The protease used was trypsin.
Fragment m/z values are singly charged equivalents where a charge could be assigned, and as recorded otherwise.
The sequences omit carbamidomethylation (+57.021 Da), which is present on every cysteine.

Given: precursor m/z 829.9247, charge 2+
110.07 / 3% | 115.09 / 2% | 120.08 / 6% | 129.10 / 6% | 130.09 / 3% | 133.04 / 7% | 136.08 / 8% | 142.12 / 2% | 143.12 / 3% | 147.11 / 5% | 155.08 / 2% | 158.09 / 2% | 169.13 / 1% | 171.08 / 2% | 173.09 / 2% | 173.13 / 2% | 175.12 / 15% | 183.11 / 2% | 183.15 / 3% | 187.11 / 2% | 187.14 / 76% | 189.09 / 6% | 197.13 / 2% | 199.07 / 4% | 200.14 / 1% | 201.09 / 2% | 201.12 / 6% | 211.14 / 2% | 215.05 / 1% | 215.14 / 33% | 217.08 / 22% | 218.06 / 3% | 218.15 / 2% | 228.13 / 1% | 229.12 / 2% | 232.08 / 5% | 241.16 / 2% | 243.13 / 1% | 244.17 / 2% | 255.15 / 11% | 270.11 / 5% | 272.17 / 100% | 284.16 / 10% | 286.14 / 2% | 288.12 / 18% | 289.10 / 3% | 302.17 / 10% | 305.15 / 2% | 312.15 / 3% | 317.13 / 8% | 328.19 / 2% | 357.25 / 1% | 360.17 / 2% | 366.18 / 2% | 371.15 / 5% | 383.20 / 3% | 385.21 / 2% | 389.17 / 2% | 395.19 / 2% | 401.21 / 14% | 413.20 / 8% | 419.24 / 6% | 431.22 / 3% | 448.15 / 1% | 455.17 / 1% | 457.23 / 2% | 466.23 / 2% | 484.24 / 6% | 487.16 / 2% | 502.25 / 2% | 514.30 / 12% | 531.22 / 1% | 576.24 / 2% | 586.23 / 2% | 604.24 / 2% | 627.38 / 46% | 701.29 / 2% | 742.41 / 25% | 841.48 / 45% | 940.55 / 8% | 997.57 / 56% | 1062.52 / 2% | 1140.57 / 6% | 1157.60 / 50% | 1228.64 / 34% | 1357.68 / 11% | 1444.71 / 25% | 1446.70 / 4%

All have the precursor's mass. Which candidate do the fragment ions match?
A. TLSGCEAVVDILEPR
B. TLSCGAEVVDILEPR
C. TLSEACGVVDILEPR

Candidate C. The number of matched b and y ions is 12 for A, 12 for B and 17 for C.

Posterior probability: 0.99
Assignments:
| m/z | ion |
|---|---|
| 175.12 | y1 |
| 272.17 | y2 |
| 401.21 | y3 |
| 514.30 | y4 |
| 627.38 | y5 |
| 742.41 | y6 |
| 841.48 | y7 |
| 940.55 | y8 |
| 997.57 | y9 |
| 1157.60 | y10 |
| 1228.64 | y11 |
| 1357.68 | y12 |
| 1444.71 | y13 |
| 215.14 | b2 |
| 302.17 | b3 |
| 431.22 | b4 |
| 502.25 | b5 |
| 158.09 | y1-NH3 |
| 255.15 | y2-NH3 |
| 1140.57 | y10-NH3 |
| 197.13 | b2-H2O |
| 284.16 | b3-H2O |
| 413.20 | b4-H2O |
| 484.24 | b5-H2O |
| 701.29 | b7-H2O |
| 187.14 | a2 |
| 173.09 | int. EA-CO |
| 173.13 | int. LS-CO |
| 183.11 | int. LS-H2O |
| 189.09 | int. SE-CO |
| 199.07 | int. SE-H2O |
| 201.09 | int. EA |
| 201.12 | int. LS |
| 217.08 | int. SE |
| 218.06 | int. CG |
| 229.12 | int. DI |
| 232.08 | int. AC |
| 243.13 | int. LE |
| 270.11 | int. SEA-H2O |
| 288.12 | int. SEA |
| 289.10 | int. ACG |
| 317.13 | int. CGV |
| 328.19 | int. VDI |
| 448.15 | int. SEAC |
| 133.04 | imm. C(cam) |